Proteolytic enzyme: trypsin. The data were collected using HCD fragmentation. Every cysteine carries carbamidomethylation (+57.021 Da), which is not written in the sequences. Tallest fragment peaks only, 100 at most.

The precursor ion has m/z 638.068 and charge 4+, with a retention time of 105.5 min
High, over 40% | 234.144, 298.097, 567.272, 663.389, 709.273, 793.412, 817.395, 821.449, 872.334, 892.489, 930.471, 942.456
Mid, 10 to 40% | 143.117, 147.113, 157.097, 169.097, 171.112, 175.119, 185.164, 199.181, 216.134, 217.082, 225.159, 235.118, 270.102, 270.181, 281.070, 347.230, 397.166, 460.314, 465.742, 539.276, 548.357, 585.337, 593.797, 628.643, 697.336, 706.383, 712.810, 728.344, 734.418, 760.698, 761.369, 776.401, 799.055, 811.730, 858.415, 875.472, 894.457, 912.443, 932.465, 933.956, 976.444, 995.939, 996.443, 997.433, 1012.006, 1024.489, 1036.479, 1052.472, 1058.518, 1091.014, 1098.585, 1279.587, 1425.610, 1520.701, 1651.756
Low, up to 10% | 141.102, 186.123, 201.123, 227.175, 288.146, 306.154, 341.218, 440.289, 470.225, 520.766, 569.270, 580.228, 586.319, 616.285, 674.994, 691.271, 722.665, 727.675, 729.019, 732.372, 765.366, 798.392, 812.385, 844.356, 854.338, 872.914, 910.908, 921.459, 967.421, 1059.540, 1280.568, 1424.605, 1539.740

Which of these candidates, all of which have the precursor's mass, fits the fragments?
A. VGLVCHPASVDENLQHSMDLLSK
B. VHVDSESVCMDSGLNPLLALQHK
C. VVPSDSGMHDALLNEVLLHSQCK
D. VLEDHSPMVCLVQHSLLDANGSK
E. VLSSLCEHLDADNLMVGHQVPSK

A; VGLVCHPASVDENLQHSMDLLSK. Matched fragment ions of the b and y series: 21 for A, 2 for B, 2 for C, 3 for D and 3 for E.

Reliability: near certain, 99%
Peak identities: 942.456 [y17++]; 234.144 [y2]; 930.471 [y8]; 817.395 [y22+++]; 793.412 [y7]; 157.097 [b2]; 147.113 [y1]; 460.314 [y4]; 270.181 [b3]; 397.166 [internal VCH]; 760.698 [y20+++]; 933.956 [y17-NH3++]; 216.134 [y2-H2O]; 1058.518 [y9]; 347.230 [y3]; 1091.014 [y19++]; 465.742 [y8++]; 706.383 [y6]; 1036.479 [b19-H2O++]; 858.415 [y15++]; 628.643 [y17+++]; 520.766 [y9-H2O++]; 921.459 [b9]; 470.225 [internal PASVD]; 765.366 [y13++]; 727.675 [y19+++]; 798.392 [y21+++]; 306.154 [internal HPA]
Further peaks fit a co-eluting peptide: HPETDEYM(+15.99)ASADLFLR [z=3] - 175.119 [y1]; 235.118 [b2]; 548.357 [y4]; 734.418 [y6]; 821.449 [y7]; 892.489 [y8]